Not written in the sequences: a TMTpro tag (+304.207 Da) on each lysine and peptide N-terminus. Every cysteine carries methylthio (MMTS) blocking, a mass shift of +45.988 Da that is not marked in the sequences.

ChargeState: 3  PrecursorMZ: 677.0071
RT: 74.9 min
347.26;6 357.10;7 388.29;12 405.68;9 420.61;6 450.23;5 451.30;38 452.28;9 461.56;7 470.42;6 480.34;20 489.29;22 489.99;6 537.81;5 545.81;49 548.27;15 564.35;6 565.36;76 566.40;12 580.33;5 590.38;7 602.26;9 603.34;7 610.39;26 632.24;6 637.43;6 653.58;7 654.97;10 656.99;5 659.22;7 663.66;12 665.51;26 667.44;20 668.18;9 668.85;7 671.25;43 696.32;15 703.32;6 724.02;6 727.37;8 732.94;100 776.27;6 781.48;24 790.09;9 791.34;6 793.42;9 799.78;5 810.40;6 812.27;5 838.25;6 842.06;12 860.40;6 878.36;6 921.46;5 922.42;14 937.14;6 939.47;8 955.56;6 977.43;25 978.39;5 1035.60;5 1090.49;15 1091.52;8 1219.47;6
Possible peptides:
1. SSYCSVIENMNK - 99%
Modified residues: only the fixed ones; Theoretical neutral mass: 2027.9976 Da; Neutral mass: 2027.999 Da
Annotation: 451.30 = y1 | 565.36 = y2 | 696.32 = y3 | 810.40 = y4 | 405.68 = y4++ | 939.47 = y5 | 878.36 = b5 | 977.43 = b6 | 489.29 = b6++ | 1090.49 = b7 | 545.81 = b7++ | 1219.47 = b8 | 610.39 = b8++ | 667.44 = b9++ | 732.94 = b10++ | 790.09 = b11++ | 548.27 = y2-NH3 | 793.42 = y4-NH3 | 921.46 = y5-H2O | 922.42 = y5-NH3 | 860.40 = b5-H2O | 480.34 = b6-H2O++ | 671.25 = prec-H2O+++ | 452.28 = y1 isotope | 566.40 = y2 isotope | 978.39 = b6 isotope | 1091.52 = b7 isotope

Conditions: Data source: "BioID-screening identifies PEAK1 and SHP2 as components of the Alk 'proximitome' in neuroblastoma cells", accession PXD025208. The biological source of the sample is Homo sapiens. Enzyme: trypsin. Recorded with CID fragmentation (instrument: Orbitrap Fusion Lumos). Fragment tolerance: 0.5 m/z.